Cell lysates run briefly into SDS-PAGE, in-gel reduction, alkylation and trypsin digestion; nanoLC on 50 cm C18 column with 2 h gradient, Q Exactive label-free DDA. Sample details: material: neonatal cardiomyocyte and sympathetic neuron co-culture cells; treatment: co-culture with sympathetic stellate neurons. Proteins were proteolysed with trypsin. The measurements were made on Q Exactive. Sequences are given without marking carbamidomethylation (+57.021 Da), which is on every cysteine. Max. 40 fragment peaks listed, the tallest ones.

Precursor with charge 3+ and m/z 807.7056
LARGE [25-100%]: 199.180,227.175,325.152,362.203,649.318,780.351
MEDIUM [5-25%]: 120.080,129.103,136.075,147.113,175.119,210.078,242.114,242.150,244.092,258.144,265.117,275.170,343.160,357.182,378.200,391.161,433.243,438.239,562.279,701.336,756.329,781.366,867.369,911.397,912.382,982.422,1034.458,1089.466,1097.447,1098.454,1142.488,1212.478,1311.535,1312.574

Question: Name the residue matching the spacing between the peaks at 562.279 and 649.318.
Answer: Difference 87.039, in line with serine (S) (residue mass 87.032).

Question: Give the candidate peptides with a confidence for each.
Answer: ILQDFVEHQVDDAMMSEASQK
Match confidence: 0.99
Competing matches: -

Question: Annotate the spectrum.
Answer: {"a2": 199.18, "y6": 649.32, "y7": 780.35, "b2": 227.18, "y3": 362.20, "y4": 433.24, "internal QD": 244.09, "Imm-F": 120.08, "y11": 1212.48, "y8": 911.40, "y1": 147.11, "internal QVD": 343.16, "y5": 562.28, "y1-H2O": 129.10, "y2-NH3": 258.14, "y12": 1311.54, "y9": 982.42, "y10": 1097.45, "internal LQ": 242.15, "y2": 275.17, "internal QDF": 391.16, "y19-NH3 2+": 1089.47}

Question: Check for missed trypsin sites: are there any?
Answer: Count: 0.

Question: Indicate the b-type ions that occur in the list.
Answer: b2.

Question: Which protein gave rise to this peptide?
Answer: Asparagine synthetase [glutamine-hydrolyzing] (Asns, P49088), residues 484 to 504.

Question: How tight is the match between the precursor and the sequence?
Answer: The theoretical m/z is 807.7069, which gives an error of -1.6 ppm.